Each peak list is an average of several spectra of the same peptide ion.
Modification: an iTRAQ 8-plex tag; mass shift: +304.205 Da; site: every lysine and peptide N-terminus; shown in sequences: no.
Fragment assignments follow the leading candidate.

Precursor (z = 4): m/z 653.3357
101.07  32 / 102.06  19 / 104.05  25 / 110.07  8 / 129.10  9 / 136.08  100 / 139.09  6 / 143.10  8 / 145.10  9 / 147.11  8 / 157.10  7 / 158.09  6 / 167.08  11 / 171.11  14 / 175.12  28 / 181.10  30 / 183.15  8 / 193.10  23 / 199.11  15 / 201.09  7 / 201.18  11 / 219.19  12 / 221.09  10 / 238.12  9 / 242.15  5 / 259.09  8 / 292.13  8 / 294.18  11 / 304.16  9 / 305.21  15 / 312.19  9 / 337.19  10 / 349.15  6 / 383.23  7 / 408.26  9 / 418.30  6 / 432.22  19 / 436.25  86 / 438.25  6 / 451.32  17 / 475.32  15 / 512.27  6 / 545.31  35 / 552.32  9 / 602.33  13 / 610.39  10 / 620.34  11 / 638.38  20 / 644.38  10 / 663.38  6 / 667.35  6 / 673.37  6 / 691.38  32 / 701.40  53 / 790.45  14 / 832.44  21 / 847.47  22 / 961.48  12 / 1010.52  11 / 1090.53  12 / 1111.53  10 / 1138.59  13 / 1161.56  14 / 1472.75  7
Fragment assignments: 175.12: y1 | 304.16: y2 | 432.22: y3 | 545.31: y4 | 644.38: y5 | 701.40: y6 | 832.44: y7 | 961.48: y8 | 1090.53: y9 | 1161.56: y10 | 1472.75: y13 | 436.25: b1 | 620.34: b3 | 691.38: b4 | 790.45: b5 | 847.47: b6 | 1138.59: b8 | 158.09: y1-NH3 | 602.33: b3-H2O | 673.37: b4-H2O | 408.26: a1 | 663.38: a4 | 129.10: int VG-CO | 157.10: int VG | 171.11: int AV | 181.10: int PT-H2O | 193.10: int GY-CO | 199.11: int PT | 201.09: int AE | 221.09: int GY | 242.15: int LQ | 259.09: int EE | 292.13: int YQ | 294.18: int PTL-H2O | 312.19: int PTL | 349.15: int GYQ | 383.23: int PTLA | 512.27: int PTLAE | 101.07: immonium Q | 102.06: immonium E | 104.05: immonium M | 136.08: immonium Y | 305.21: whole tag
Peptide matches:
1. MPSAVGYQPTLAEEMGVLQER (confidence 0.99)
Chemical formula: C106[13C]7H184N29[15N]O36S2; Calculated mass: 2609.3136 Da; Share of listed intensity explained: 79%; Cleavages seen: 16 of 20; From protein: ATP synthase subunit beta (atpD, P0ABB4); Location: 262-282; Species: Escherichia coli

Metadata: organism=Escherichia coli. Fragmented using HCD.